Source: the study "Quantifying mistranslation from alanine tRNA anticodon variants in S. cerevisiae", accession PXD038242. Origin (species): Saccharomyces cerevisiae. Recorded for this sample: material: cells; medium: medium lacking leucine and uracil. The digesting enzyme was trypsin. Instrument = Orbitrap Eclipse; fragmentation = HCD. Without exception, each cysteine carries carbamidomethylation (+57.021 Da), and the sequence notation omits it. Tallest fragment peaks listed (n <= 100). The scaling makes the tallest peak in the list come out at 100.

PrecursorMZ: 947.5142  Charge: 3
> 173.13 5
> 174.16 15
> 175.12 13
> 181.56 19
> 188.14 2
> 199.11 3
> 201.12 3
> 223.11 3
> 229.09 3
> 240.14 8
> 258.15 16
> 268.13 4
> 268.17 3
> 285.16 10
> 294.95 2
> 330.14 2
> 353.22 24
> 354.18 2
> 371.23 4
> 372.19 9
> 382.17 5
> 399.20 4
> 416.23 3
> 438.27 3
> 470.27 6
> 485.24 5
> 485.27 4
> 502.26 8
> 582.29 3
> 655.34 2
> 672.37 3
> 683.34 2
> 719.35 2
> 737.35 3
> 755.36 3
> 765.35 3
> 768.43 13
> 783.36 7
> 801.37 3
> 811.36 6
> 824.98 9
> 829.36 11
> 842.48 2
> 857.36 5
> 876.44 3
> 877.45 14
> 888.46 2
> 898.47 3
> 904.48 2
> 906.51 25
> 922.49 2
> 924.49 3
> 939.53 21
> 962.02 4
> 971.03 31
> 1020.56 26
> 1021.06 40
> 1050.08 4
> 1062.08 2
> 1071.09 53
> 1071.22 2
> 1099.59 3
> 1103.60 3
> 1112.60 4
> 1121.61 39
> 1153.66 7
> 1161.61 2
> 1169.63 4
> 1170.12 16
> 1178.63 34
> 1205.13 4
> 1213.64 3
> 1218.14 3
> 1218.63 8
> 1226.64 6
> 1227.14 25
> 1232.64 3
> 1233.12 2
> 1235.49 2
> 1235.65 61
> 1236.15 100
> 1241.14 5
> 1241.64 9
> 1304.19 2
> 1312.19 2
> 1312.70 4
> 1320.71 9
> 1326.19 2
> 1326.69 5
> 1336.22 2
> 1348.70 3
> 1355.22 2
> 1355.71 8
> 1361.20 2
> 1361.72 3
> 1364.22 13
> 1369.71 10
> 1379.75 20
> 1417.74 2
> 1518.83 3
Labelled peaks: 175.12 is y_1 +R, 502.26 is y_4 +PTE, 672.37 is y_5 +K(+42.01), 842.48 is y_6 +K(+42.01), 939.53 is y_7 +P, 470.27 is y_7++, 1153.66 is y_9 +TL, 1379.75 is y_11 +PE, 768.43 is y_12++ +R, 824.98 is y_13++ +I, 906.51 is y_14++ +Y, 971.03 is y_15++ +E, 1020.56 is y_16++ +V, 1071.09 is y_17++ +T, 1121.61 is y_18++ +T, 1178.63 is y_19++ +N, 1235.65 is y_20++ +N, 1320.71 is y_21++ +K(+42.01), 1364.22 is y_22++ +S, 201.12 is b_2 +IS, 371.23 is b_3 +K(+42.01), 485.27 is b_4 +N, 485.24 is y_4-NH3, 655.34 is y_5-NH3, 1518.83 is y_12-NH3, 962.02 is y_15-H2O++, 1062.08 is y_17-H2O++, 1112.60 is y_18-H2O++, 1169.63 is y_19-H2O++, 1226.64 is y_20-H2O++, 1227.14 is y_20-NH3++, 1312.19 is y_21-NH3++, 1355.22 is y_22-H2O++, 1355.71 is y_22-NH3++, 353.22 is b_3-H2O, 582.29 is b_5-NH3, 683.34 is b_6-NH3, 1161.61 is b_19-NH3++, 173.13 is a_2, 199.11 is internal PT, 229.09 is internal NN, 240.14 is internal SK(+42.01)-H2O, 258.15 is internal SK(+42.01), 268.17 is internal PK(+42.01), 285.16 is internal K(+42.01)N, 330.14 is internal NNT, 354.18 is internal SK(+42.01)N-H2O, 372.19 is internal SK(+42.01)N, 399.20 is internal K(+42.01)NN, 438.27 is internal PK(+42.01)K(+42.01), 1021.06 is y_16++ M+1, 1236.15 is y_20++ M+1, 1312.70 is y_21-NH3++ M+1
Ranked matches: {"ISK(+42.01)NNTTVEYIRPETLPK(+42.01)K(+42.01)PTER": "90%"}
Modifications: acetylation on K3, acetylation on K18 and acetylation on K19 | Molecular formula: C125H206N34O41 | Mass error: +4.5 ppm | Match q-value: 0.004 | Protein: UBP3-associated protein BRE5 (BRE5, P53741) | Protein's organism: Saccharomyces cerevisiae | Measured neutral mass: 2839.521 Da